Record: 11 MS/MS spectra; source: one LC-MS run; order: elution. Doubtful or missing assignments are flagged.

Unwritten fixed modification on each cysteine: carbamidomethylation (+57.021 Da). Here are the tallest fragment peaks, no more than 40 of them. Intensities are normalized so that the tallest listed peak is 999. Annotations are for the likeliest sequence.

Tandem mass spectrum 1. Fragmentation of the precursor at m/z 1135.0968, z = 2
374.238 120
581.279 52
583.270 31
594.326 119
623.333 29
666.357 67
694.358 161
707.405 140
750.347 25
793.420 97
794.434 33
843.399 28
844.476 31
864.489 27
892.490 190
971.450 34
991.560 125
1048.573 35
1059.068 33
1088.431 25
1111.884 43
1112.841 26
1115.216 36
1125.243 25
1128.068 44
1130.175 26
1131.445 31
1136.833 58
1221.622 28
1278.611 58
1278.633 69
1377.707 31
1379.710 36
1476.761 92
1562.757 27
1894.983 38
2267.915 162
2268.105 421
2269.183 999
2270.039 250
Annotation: y4 374.238, y6 +GY 594.326, y7 +I 707.405, y12 1221.622, y13 +G 1278.633, y14 +V 1377.707, y15 +V 1476.761, b6 581.279, b7 +I 694.358, b8 +V 793.420, b9 +V 892.490, b10 +V 991.560, b11 +G 1048.573, b16 1562.757, a7 666.357, precursor 2269.183
Candidate sequences:
- AFGFSAIVVVGNEDGVIGYGLGK - probable, 90%
Monoisotopic mass: 2268.1790 Da

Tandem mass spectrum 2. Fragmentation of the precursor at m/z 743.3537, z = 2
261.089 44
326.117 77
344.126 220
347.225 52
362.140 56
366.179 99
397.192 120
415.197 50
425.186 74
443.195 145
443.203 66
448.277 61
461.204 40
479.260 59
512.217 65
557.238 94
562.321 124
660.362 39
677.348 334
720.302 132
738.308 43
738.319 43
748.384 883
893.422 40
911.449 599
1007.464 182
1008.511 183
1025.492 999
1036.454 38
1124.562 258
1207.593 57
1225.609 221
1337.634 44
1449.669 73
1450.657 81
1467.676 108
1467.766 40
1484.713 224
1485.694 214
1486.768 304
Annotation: y4 448.277, y5 +N 562.321, y6 +D 677.348, y7 +A 748.384, y8 +Y 911.449, y9 +N 1025.492, y10 +V 1124.562, y11 +T 1225.609, b2 +EM 261.089, b3 +T 362.140, b4 +V 461.204, b6 +NY 738.308, y7-NH3^2 366.179, y11-H2O 1207.593, b3-H2O 344.126, b4-H2O 443.195, b5-H2O 557.238, b6-H2O 720.302, precursor 1485.694
Candidate sequences:
- EMTVNYADNTSLK - confident, 99%
Monoisotopic mass: 1484.6817 Da

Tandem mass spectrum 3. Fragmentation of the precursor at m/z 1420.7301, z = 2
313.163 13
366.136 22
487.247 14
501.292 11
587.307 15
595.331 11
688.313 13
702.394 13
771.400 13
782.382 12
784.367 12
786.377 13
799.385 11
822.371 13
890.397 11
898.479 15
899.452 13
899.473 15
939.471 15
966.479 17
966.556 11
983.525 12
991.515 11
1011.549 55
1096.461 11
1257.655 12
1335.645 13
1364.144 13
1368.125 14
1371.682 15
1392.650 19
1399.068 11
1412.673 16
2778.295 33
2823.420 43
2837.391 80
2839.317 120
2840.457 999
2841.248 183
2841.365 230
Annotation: y6 702.394, y12 1335.645, b9 799.385, b10 +V 898.479, b11 +L 1011.549, y9-H2O 991.515, b9-NH3 782.382, a9 771.400, precursor 2840.457
Candidate sequences:
- NTLADGGGIVLPGVIQNPDGSYSINNVR - possible, 60%
- other - possible, 40%

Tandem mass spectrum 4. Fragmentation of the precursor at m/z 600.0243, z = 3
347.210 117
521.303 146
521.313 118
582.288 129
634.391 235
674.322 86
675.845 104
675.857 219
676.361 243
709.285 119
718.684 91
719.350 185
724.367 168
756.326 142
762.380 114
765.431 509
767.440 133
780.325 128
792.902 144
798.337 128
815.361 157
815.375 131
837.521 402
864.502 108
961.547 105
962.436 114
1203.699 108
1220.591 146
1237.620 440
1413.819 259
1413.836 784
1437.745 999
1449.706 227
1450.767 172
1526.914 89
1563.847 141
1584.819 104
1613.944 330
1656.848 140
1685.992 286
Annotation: y5 521.313, y6 +I 634.391, y7 +M 765.431, y8 +V 864.502, y9 +P 961.547, y11 +KN 1203.699, y13 +PL 1413.836, y14 +L 1526.914, y15 +S 1613.944, b8 837.521
Candidate sequences:
- LASLPLKNPVMIGFGIK - confident, 99%
Monoisotopic mass: 1797.0586 Da

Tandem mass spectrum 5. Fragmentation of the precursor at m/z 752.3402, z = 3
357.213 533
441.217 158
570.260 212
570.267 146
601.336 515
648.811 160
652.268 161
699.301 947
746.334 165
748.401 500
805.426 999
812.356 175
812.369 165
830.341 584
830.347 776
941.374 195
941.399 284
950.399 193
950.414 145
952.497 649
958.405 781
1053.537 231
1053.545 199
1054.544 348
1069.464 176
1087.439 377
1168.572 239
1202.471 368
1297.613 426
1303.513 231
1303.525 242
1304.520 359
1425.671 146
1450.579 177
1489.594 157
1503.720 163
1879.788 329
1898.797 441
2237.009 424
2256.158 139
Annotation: y3 +YMK 441.217, y4 +E 570.260, y5 +E 699.301, y6 +M 830.341, y7 +Q 958.405, y8 +E 1087.439, y9 +D 1202.471, y10 +T 1303.513, y10^2 652.268, y11 +F 1450.579, y15 1898.797, b3 +KDI 357.213, b5 +PF 601.336, b6 +F 748.401, b7 +G 805.426, b8 +F 952.497, b9 +T 1053.537, b10 +D 1168.572, b11 +E 1297.613, b12 +Q 1425.671, y7-NH3 941.374, y12-H2O 1489.594, y15-NH3^2 941.399, precursor-H2O^3 746.334, y10 isotope 1304.520
Candidate sequences:
- KDIPFFGFTDEQMEEYMK - confident, 99%
Monoisotopic mass: 2253.9962 Da

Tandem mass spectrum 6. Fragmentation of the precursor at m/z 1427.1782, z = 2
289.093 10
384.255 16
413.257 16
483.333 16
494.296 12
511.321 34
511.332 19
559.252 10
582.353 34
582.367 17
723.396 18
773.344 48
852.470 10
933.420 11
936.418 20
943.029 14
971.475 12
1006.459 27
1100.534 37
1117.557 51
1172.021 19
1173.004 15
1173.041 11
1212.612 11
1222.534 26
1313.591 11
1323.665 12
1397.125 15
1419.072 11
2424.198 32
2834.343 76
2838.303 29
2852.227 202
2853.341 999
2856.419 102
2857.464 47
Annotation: y6 773.344, y7 +Y 936.418, y10 +NTA 1222.534, y21^2 1172.021, b5 511.321, b6 +A 582.367, b11 1117.557, y16-H2O^2 933.420, b5-NH3 494.296, b8-NH3 723.396, b11-NH3 1100.534, a5 483.333, precursor 2853.341
Candidate sequences:
- LANLVAGTDDFPNVGFNTAYANYYDK - possible, 60%
- other - possible, 40%

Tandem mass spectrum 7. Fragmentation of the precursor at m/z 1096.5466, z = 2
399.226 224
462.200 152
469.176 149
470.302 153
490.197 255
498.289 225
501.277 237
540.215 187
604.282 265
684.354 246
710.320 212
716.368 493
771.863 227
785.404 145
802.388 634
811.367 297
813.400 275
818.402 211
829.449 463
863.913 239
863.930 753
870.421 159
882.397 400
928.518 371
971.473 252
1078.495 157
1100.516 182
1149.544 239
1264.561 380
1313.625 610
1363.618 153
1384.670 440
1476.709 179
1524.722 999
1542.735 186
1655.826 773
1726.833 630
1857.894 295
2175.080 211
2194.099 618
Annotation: y4 501.277, y7 +GPM[+15.9949] 802.388, y9 +FE 1078.495, y10 +A 1149.544, y11 +D 1264.561, y12 +V 1363.618, y13 +L 1476.709, b5 490.197, b7 +LL 716.368, b8 +L 829.449, b9 +V 928.518, a5 462.200, internal LVDA 399.226
Candidate sequences:
- M[+15.9949]ADGVLLLVDAFEGPM[+15.9949]PQTR - probable, 90%
Monoisotopic mass: 2191.0653 Da

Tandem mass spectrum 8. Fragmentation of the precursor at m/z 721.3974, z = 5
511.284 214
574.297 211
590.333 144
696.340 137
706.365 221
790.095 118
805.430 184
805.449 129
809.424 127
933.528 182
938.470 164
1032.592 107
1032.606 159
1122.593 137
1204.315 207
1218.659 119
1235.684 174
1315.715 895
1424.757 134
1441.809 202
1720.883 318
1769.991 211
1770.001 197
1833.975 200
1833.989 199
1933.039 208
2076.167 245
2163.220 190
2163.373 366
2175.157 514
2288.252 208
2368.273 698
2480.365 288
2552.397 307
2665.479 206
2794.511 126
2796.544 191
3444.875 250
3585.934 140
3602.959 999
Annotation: y6 706.365, y7 +V 805.430, y8 +K 933.528, y9 +V 1032.592, y11 +GE 1218.659, y12 +P 1315.715, y16 1769.991, y22 2368.273, y22^3 790.095, y24 +AL 2552.397, y25 +L 2665.479, y26 +E 2794.511, y32 3444.875, b7 696.340, b8 +L 809.424, b9 +E 938.470, b11 +LA 1122.593, b12 +L 1235.684, b17 1720.883, b17^3 574.297, b18 +I 1833.975, b19 +V 1933.039, b21 +LE 2175.157, b22 +L 2288.252, precursor 3602.959, internal PGEVK 511.284
Candidate sequences:
- ASHSGQKLELALGFSHGIVLELPGEVKVDTLTEK - confident, 99%
Monoisotopic mass: 3601.9356 Da

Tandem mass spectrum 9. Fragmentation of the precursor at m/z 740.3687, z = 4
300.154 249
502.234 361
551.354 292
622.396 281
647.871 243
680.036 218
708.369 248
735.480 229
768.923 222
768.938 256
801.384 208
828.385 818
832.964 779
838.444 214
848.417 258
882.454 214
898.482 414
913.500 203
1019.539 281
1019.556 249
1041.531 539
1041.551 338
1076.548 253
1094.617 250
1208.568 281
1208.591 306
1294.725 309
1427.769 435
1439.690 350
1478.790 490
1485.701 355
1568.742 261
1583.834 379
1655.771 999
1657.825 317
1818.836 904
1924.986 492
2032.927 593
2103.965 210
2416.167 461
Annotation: y8 1076.548, y11 +EYA 1439.690, y12 +E 1568.742, y13 +S 1655.771, y13^2 828.385, y14 +Y 1818.836, y16 +DV 2032.927, y17 +A 2103.965, y21^3 848.417, b10 1041.531, b8-NH3 838.444, internal LAD 300.154
Candidate sequences:
- MAVNKPTLADVYSEEYAHFLEVFER - probable, 90%
Monoisotopic mass: 2957.4269 Da

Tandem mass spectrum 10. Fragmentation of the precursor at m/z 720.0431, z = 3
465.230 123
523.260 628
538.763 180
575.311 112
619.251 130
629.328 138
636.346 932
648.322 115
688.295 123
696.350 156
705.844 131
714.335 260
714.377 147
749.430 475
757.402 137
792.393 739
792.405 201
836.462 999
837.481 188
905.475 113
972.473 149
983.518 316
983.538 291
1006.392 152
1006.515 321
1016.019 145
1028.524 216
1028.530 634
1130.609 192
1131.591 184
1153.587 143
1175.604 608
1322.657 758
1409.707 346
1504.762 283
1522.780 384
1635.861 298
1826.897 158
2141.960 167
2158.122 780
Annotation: y4 523.260, y5 +I 636.346, y6 +L 749.430, y7 +S 836.462, y8 +F 983.538, y9 +F 1130.609, b6 757.402, b8^2 +GD 465.230, b9 +V 1028.524, b10 +F 1175.604, b11 +F 1322.657, b12 +S 1409.707, b13 +L 1522.780, b14 +I 1635.861, y17-H2O^2 1006.515, b12-H2O^2 696.350, b13-H2O 1504.762, b17-H2O^2 983.518, precursor-NH3^3 714.377, precursor 2158.122
Candidate sequences:
- KKEEELGDVFFSLINYAR - probable, 90%
Monoisotopic mass: 2157.1106 Da

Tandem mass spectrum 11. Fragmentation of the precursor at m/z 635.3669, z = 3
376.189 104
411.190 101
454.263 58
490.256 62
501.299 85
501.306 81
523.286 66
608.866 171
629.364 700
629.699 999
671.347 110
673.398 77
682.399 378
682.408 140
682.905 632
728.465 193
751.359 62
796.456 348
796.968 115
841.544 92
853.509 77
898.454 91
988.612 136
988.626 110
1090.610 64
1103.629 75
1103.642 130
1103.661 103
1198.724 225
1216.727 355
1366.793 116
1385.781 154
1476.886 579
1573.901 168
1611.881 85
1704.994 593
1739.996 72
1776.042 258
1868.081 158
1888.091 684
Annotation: y4 501.306, y6 +KV 728.465, y7 +L 841.544, y8 +F 988.612, y9 +D 1103.642, y10 +L 1216.727, y10^2 608.866, y11^2 +F 682.399, y12 +L 1476.886, y13^2 +D 796.456, y14 +L 1704.994, y15 +A 1776.042, y10-H2O 1198.724, y11-H2O^2 673.398, y13-H2O 1573.901, b4-NH3 411.190, b5-H2O 523.286, b6-NH3 671.347, b8-H2O 898.454, b12-H2O 1385.781, b14-H2O 1611.881, b15-H2O 1739.996, precursor-H2O^3 629.364, precursor-NH3^3 629.699, internal KVPE 454.263
Candidate sequences:
- QALDLFLDFLKVPEKK - confident, 99%
Monoisotopic mass: 1903.0819 Da

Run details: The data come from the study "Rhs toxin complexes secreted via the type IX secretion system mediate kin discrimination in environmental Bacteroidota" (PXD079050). Species: Chryseobacterium nematophagum. Recorded for this sample: material: culture supernatant (secreted proteins); time: overnight culture; extract: TCA precipitation. Proteolysis: trypsin. Instrument of acquisition: timsTOF HT.